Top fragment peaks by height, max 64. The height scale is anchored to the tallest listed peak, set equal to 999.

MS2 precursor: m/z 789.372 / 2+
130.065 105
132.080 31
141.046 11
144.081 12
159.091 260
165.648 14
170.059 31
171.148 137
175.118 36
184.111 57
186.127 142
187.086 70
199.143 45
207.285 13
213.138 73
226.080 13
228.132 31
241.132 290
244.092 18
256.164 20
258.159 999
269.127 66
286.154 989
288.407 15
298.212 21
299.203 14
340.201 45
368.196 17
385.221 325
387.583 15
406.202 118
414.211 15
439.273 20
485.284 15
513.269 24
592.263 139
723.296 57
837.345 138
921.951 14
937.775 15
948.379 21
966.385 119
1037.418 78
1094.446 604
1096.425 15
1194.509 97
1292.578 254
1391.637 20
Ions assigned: 175.12 y(1) +R | 406.20 y(4) +GSS | 592.26 y(6) +GE | 723.30 y(7) +M | 837.35 y(8) +N | 966.39 y(9) +E | 1037.42 y(10) +A | 1094.45 y(11) +G | 1292.58 y(13) +VV | 1391.64 y(14) +V | 286.15 b(2) +WV | 385.22 b(3) +V | 948.38 y(9)-H2O | 258.16 a(2) | 171.15 internal VV-CO | 199.14 internal VV | 226.08 internal EN-H2O | 228.13 internal VGA | 244.09 internal EN | 256.16 internal VVG | 298.21 internal VVV | 159.09 W immonium
Sequences that fit:
  WVVVGAENMGEGSSR: 99%
Calculated monoisotopic mass: 1576.7304 Da
Intensity explained: 78%
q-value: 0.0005
Observed mass: 1576.729 Da

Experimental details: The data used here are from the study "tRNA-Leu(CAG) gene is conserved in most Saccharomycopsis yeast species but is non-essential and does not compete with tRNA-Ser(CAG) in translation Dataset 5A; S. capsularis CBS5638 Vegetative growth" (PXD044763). Sample: Saccharomycopsis capsularis. The study asks whether the tRNA-Leu(CAG) gene retained in Saccharomycopsis yeasts takes part in translation of CUG codons, which are normally read as serine. This dataset holds proteomics of S. capsularis strain CBS5638 grown vegetatively, with peptide fractions and a whole cell lysate analysed to check whether CUG sites are translated as Ser or Leu. Experimental condition: strain: CBS5638; material: cells; time: 3 days (vegetative growth); medium: YPD agar. The proteins were cleaved with trypsin. Spectrometer: Q Exactive. Where isotope peaks gave a fragment's charge, it was converted to its singly charged m/z.